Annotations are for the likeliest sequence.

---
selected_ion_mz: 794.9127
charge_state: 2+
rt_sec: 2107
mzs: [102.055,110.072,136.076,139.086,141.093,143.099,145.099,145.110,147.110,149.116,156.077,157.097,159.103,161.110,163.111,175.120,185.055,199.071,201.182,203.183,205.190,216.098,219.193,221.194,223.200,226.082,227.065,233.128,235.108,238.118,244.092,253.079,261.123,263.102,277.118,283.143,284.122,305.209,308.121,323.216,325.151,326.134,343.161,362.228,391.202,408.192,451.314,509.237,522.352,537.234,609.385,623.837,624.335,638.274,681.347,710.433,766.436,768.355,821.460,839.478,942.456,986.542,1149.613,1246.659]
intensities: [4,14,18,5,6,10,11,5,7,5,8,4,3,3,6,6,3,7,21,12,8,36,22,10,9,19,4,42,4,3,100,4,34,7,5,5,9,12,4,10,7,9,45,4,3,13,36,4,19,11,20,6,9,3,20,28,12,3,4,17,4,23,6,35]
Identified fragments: y1 +K(+304.21) 451.314, y2 +A 522.352, y3 +S 609.385, y4 +T 710.433, y5 +E 839.478, y6 +F 986.542, y7 +Y 1149.613, y8 +P 1246.659, y8++ 623.837, b2 +NE 244.092, b3 +V 343.161, y5-H2O 821.460, b2-H2O 226.082, b2-NH3 227.065, b3-H2O 325.151, b3-NH3 326.134, a2 216.098, internal-PY-CO 233.128, internal-PY 261.123, internal-FE 277.118, internal-PYF 408.192, internal-PYFE 537.234, E immonium 102.055, Y immonium 136.076
Best match: NEVPYFETSAK(+304.21)
Chance of being right: 0.99
Elemental formula: C65[13C]7H109N16[15N]O23
Precursor mass error: +1.3 ppm
Intensity explained: 64%
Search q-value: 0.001
Protein match: Rab7 (D2DW56)
Protein positions: 147-157
Stretches of unproven order: N1-E2

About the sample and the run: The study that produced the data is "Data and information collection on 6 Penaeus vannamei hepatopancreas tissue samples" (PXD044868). Biological source: Penaeus vannamei. Conditions of this sample: material: hepatopancreas; treatment: white spot syndrome virus infection; time: 12 h post infection. Digestion protease: trypsin. These spectra were measured on Q Exactive HF.